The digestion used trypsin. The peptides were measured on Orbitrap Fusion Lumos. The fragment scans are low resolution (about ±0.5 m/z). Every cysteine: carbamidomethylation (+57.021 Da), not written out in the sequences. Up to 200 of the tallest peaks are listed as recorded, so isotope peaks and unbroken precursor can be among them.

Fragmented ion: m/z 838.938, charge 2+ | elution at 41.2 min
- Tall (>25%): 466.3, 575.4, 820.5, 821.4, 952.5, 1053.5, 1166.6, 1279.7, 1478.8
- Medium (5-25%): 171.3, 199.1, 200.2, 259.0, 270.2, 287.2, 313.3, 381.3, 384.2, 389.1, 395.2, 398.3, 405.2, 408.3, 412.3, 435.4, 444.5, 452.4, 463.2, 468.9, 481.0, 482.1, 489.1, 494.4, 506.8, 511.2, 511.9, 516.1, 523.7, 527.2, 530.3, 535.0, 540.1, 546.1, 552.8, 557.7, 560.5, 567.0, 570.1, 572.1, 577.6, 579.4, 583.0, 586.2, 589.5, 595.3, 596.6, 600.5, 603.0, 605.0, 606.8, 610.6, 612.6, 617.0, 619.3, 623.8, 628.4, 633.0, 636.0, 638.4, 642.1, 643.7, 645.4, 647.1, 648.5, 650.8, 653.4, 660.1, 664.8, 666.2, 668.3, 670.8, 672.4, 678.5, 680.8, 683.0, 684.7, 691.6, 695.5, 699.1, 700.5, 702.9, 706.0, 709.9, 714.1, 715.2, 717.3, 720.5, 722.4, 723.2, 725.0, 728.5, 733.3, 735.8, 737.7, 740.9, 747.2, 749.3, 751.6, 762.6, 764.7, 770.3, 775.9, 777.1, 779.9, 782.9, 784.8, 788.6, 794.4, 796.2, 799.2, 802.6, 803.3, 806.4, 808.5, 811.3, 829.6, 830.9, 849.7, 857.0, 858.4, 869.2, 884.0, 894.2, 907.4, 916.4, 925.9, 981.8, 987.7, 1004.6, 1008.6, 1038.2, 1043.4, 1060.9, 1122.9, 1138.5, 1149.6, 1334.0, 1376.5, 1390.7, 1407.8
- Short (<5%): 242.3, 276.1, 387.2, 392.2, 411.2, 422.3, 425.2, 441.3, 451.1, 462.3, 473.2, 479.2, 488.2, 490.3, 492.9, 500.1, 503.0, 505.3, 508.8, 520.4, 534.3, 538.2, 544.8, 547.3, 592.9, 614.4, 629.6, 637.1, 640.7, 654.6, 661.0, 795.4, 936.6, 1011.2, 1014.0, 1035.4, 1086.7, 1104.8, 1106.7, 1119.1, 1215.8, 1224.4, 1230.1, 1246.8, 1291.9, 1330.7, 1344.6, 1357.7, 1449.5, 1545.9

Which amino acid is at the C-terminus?
R, arginine.

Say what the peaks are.
y3 +ETR = 405.2; y5 +GL = 575.4; y7 +MD = 821.4; y8 +M = 952.5; y9 +T = 1053.5; y10 +L = 1166.6; y11 +L = 1279.7; y12 +Q = 1407.8; y13 +A = 1478.8; b2 +VV = 199.1; b3 +A = 270.2; b4 +Q = 398.3; b9 = 987.7; y3-H2O = 387.2; y6-H2O = 672.4; y12-NH3 = 1390.7; b4-NH3 = 381.3; b5-NH3 = 494.4; a2 = 171.3; a3 = 242.3

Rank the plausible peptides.
VVAQLLTMMDGLETR 0.99

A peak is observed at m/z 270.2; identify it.
m/z 270.2 is due to b3, that is, the first 3 residues (VVA), charge 1+.

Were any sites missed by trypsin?
None were missed.